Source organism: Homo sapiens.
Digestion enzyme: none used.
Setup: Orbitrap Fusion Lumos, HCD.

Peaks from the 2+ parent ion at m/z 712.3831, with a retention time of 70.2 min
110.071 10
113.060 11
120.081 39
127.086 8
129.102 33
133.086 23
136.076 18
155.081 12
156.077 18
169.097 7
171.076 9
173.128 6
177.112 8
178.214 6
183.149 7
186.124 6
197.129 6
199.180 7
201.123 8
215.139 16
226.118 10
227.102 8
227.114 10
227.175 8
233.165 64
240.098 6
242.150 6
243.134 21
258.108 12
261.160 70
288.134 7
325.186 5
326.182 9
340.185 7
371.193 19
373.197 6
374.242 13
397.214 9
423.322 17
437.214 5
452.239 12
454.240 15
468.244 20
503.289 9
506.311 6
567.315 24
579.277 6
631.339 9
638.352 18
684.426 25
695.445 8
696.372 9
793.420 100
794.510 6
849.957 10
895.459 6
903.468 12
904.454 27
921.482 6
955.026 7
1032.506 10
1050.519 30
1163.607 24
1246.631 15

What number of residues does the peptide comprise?
It contains 12 residues.

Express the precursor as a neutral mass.
The expression (m/z − 1.00728) × 2 evaluates to 1422.752 Da.

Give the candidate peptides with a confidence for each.
  FLLEQPEIQVAH: firm, 99%

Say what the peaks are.
110.071 is Imm-H, 120.081 is Imm-F, 156.077 is y1, 199.180 is int. LL-CO, 215.139 is int. LE-CO, 226.118 is int. QP, 227.102 is int. PE, 227.114 is y2, 227.175 is int. LL, 233.165 is a2, 240.098 is int. EQ-H2O, 242.150 is int. IQ, 243.134 is int. LE, 258.108 is int. EQ, 261.160 is b2, 326.182 is y3, 340.185 is int. PEI, 371.193 is int. LEQ, 374.242 is b3, 397.214 is y7²⁺, 437.214 is y4-NH3, 452.239 is y8-H2O²⁺, 454.240 is y4, 468.244 is int. LEQP, 503.289 is b4, 567.315 is int. PEIQV, 631.339 is b5, 638.352 is int. PEIQVA, 696.372 is y6, 793.420 is y7, 903.468 is y8-H2O, 904.454 is y8-NH3, 921.482 is y8, 1032.506 is y9-H2O, 1050.519 is y9, 1163.607 is y10